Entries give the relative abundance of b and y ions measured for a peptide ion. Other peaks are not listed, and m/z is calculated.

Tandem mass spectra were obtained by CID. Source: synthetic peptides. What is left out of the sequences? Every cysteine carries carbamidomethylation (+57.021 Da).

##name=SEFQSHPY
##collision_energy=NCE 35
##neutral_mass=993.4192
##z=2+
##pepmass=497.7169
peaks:
[182.0812, 0.03] <y1>
[217.0819, 0.42] <b2>
[279.1339, 0.22] <y2>
[364.1503, 0.12] <b3>
[389.6796, 0.36] <y6++>
[407.1799, 0.03] <b7++>
[416.1928, 0.10] <y3>
[454.2009, 0.02] <y7++>
[503.2249, 0.09] <y4>
[579.2409, 0.04] <b5>
[631.2834, 0.22] <y5>
[716.2998, 0.09] <b6>
[778.3519, 1.00] <y6>
[813.3526, 0.02] <b7>

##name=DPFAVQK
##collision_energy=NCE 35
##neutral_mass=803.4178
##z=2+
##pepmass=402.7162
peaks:
[147.1128, 0.19] <y1>
[213.0870, 0.24] <b2>
[223.1421, 0.04] <y4++>
[275.1714, 0.11] <y2>
[296.6763, 0.41] <y5++>
[345.2027, 0.63] <y6++>
[360.1554, 0.34] <b3>
[374.2398, 0.65] <y3>
[431.1925, 0.27] <b4>
[445.2769, 0.68] <y4>
[530.2609, 0.22] <b5>
[592.3453, 1.00] <y5>
[658.3195, 0.21] <b6>
[689.3981, 0.02] <y6>

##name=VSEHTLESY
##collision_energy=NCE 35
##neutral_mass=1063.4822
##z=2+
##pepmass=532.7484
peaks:
[182.0812, 0.36] <y1>
[187.1077, 0.02] <b2>
[269.1132, 0.68] <y2>
[398.1558, 0.09] <y3>
[442.2114, 0.21] <b8++>
[453.2092, 0.05] <b4>
[483.2142, 0.01] <y8++>
[511.2399, 0.03] <y4>
[554.2569, 0.04] <b5>
[612.2875, 0.03] <y5>
[667.3409, 0.24] <b6>
[749.3464, 0.02] <y6>
[796.3835, 1.00] <b7>
[878.3890, 0.05] <y7>
[883.4156, 0.55] <b8>
[965.4211, 0.04] <y8>

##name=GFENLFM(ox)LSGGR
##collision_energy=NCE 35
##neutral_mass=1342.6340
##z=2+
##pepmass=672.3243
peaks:
[205.0972, 0.03] <b2>
[232.1404, 0.05] <y2>
[289.1619, 0.30] <y3>
[334.1397, 0.03] <b3>
[376.1939, 0.38] <y4>
[448.1827, 0.04] <b4>
[448.7366, 0.01] <y8++>
[489.2780, 0.31] <y5>
[505.7580, 0.03] <y9++>
[561.2667, 0.41] <b5>
[570.2793, 0.19] <y10++>
[636.3134, 0.36] <y6>
[643.8135, 0.05] <y11++>
[708.3351, 0.08] <b6>
[783.3818, 1.00] <y7>
[855.3705, 0.12] <b7>
[896.4658, 0.14] <y8>
[968.4546, 0.22] <b8>
[1010.5088, 0.24] <y9>
[1055.4867, 0.27] <b9>
[1112.5081, 0.06] <b10>
[1139.5514, 0.04] <y10>
[1169.5295, 0.03] <b11>

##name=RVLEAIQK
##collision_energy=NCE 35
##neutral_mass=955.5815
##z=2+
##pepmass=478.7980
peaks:
[147.1128, 0.09] <y1>
[256.1768, 0.02] <b2>
[275.1714, 0.11] <y2>
[285.1739, 0.02] <b5++>
[341.7159, 0.04] <b6++>
[369.2609, 0.05] <b3>
[388.2554, 0.05] <y3>
[400.7475, 0.01] <y7++>
[405.7452, 0.01] <b7++>
[459.2926, 0.24] <y4>
[498.3035, 0.31] <b4>
[569.3406, 0.56] <b5>
[588.3351, 0.03] <y5>
[682.4246, 1.00] <b6>
[701.4192, 0.03] <y6>
[800.4876, 0.04] <y7>
[810.4832, 0.64] <b7>

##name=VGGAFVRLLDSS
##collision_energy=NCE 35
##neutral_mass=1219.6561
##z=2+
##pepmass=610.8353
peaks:
[193.0819, 0.03] <y2>
[214.1186, 0.03] <b3>
[285.1557, 0.08] <b4>
[308.1089, 0.13] <y3>
[344.2005, 0.01] <b7++>
[395.2269, 0.01] <y7++>
[400.7425, 0.02] <b8++>
[421.1929, 0.04] <y4>
[432.2242, 0.13] <b5>
[457.2845, 0.06] <b9++>
[468.7611, 0.02] <y8++>
[504.2797, 0.04] <y9++>
[514.7980, 0.28] <b10++>
[531.2925, 0.18] <b6>
[532.7904, 0.07] <y10++>
[534.2770, 0.08] <y5>
[558.3140, 0.51] <b11++>
[561.3011, 0.08] <y11++>
[687.3937, 0.13] <b7>
[690.3781, 0.35] <y6>
[789.4465, 0.32] <y7>
[800.4777, 0.17] <b8>
[913.5618, 1.00] <b9>
[936.5149, 0.33] <y8>
[1007.5520, 0.03] <y9>
[1028.5887, 0.31] <b10>
[1064.5735, 0.07] <y10>
[1121.5950, 0.04] <y11>

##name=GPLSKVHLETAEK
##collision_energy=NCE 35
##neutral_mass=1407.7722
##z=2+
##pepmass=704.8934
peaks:
[268.1656, 0.06] <b3>
[276.1554, 0.12] <y2>
[345.6871, 0.06] <y6++>
[347.1925, 0.09] <y3>
[355.1976, 0.21] <b4>
[414.2165, 0.06] <y7++>
[416.7556, 0.06] <b8++>
[448.2402, 0.35] <y4>
[463.7507, 0.06] <y8++>
[481.2769, 0.06] <b9++>
[483.2926, 0.18] <b5>
[527.7982, 0.09] <y9++>
[531.8007, 0.41] <b10++>
[567.3193, 0.06] <b11++>
[571.3142, 0.50] <y10++>
[577.2828, 0.41] <y5>
[582.3610, 0.50] <b6>
[627.8563, 0.12] <y11++>
[631.8406, 0.50] <b12++>
[676.3826, 0.18] <y12++>
[690.3668, 0.47] <y6>
[719.4199, 0.18] <b7>
[827.4258, 1.00] <y7>
[832.5040, 0.21] <b8>
[926.4942, 0.91] <y8>
[961.5466, 0.44] <b9>
[1054.5891, 0.24] <y9>
[1062.5942, 0.09] <b10>
[1133.6313, 0.15] <b11>
[1141.6212, 0.32] <y10>
[1254.7052, 0.06] <y11>
[1262.6740, 0.21] <b12>

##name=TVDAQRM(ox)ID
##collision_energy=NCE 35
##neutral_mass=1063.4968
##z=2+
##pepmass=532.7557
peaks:
[201.1234, 0.09] <b2>
[247.1288, 0.04] <y2>
[316.1503, 0.03] <b3>
[375.1842, 0.01] <y6++>
[387.1874, 0.06] <b4>
[394.1642, 0.03] <y3>
[409.6949, 0.21] <b7++>
[432.6976, 0.04] <y7++>
[466.2369, 1.00] <b8++>
[515.2460, 0.19] <b5>
[550.2654, 0.14] <y4>
[671.3471, 0.04] <b6>
[678.3239, 0.13] <y5>
[749.3610, 0.09] <y6>
[818.3825, 0.17] <b7>
[864.3880, 0.35] <y7>
[931.4666, 0.02] <b8>

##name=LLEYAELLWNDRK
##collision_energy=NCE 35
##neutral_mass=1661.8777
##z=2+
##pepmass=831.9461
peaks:
[303.2139, 0.22] <y2>
[356.2180, 0.08] <b3>
[416.2272, 0.08] <y6++>
[418.2408, 0.06] <y3>
[472.7693, 0.06] <y7++>
[519.2813, 0.08] <b4>
[532.2838, 0.27] <y4>
[537.2905, 0.06] <y8++>
[572.8091, 0.31] <y9++>
[590.3184, 0.20] <b5>
[654.3408, 0.18] <y10++>
[718.3631, 1.00] <y5>
[719.3610, 0.55] <b6>
[758.8934, 0.08] <b12++>
[775.4041, 0.37] <y12++>
[944.5312, 0.37] <y7>
[945.5292, 0.37] <b8>
[1073.5739, 0.43] <y8>
[1131.6085, 0.12] <b9>
[1144.6110, 0.29] <y9>
[1245.6514, 0.04] <b10>
[1307.6743, 0.14] <y10>
[1360.6783, 0.12] <b11>
[1436.7168, 0.12] <y11>
[1516.7794, 0.06] <b12>

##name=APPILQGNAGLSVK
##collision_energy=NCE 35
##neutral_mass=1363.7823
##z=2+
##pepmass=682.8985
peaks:
[246.1812, 0.01] <y2>
[266.1499, 0.05] <b3>
[333.2133, 0.09] <y3>
[379.2340, 0.12] <b4>
[446.2973, 0.03] <y4>
[492.3181, 0.28] <b5>
[493.7851, 0.07] <y10++>
[503.3188, 0.08] <y5>
[550.3271, 0.01] <y11++>
[574.3559, 0.06] <y6>
[598.8535, 0.71] <y12++>
[620.3766, 0.29] <b6>
[647.3799, 1.00] <y13++>
[688.3988, 0.04] <y7>
[745.4203, 0.53] <y8>
[791.4410, 0.04] <b8>
[862.4781, 0.06] <b9>
[873.4789, 0.52] <y9>
[919.4996, 0.03] <b10>
[986.5629, 0.42] <y10>
[1032.5836, 0.09] <b11>
[1099.6470, 0.07] <y11>
[1119.6157, 0.02] <b12>
[1196.6997, 0.70] <y12>
[1218.6841, 0.05] <b13>

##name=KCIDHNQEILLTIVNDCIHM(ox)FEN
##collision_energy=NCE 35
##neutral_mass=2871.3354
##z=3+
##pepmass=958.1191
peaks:
[513.2271, 0.03] <b8++>
[517.2439, 0.03] <b4>
[541.2075, 0.02] <y8++>
[556.2072, 0.03] <y4>
[569.7691, 0.11] <b9++>
[598.2290, 0.03] <y9++>
[626.3112, 0.23] <b10++>
[647.7632, 0.05] <y10++>
[654.3028, 0.03] <b5>
[682.8532, 0.39] <b11++>
[693.2661, 0.26] <y5>
[704.3052, 0.03] <y11++>
[733.3770, 0.47] <b12++>
[754.8290, 0.03] <y12++>
[768.3458, 0.06] <b6>
[789.9191, 0.68] <b13++>
[806.3502, 0.09] <y6>
[811.3711, 0.05] <y13++>
[839.4532, 1.00] <b14++>
[867.9131, 0.08] <y14++>
[896.4043, 0.45] <b7>
[924.4551, 0.05] <y15++>
[966.3808, 0.08] <y7>
[988.9764, 0.05] <y16++>
[1025.4469, 0.08] <b8>
[1034.0035, 0.18] <b17++>
[1053.0057, 0.03] <y17++>
[1081.4077, 0.20] <y8>
[1090.5455, 0.82] <b18++>
[1110.0272, 0.03] <y18++>
[1138.5310, 0.06] <b9>
[1159.0751, 0.06] <b19++>
[1178.5566, 0.12] <y19++>
[1195.4507, 0.36] <y9>
[1232.5928, 0.12] <b20++>
[1236.0701, 0.03] <y20++>
[1251.6150, 0.06] <b10>
[1294.5190, 0.33] <y10>
[1306.1270, 0.82] <b21++>
[1364.6991, 0.06] <b11>
[1370.6482, 0.29] <b22++>
[1372.6274, 0.03] <y22++>
[1407.6031, 0.06] <y11>
[1508.6509, 0.06] <y12>

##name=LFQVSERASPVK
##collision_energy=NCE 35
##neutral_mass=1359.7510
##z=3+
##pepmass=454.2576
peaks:
[261.1598, 0.09] <b2>
[389.2183, 0.02] <b3>
[437.2431, 0.04] <y8++>
[486.7773, 0.11] <y9++>
[550.8066, 1.00] <y10++>
[624.3408, 0.14] <y11++>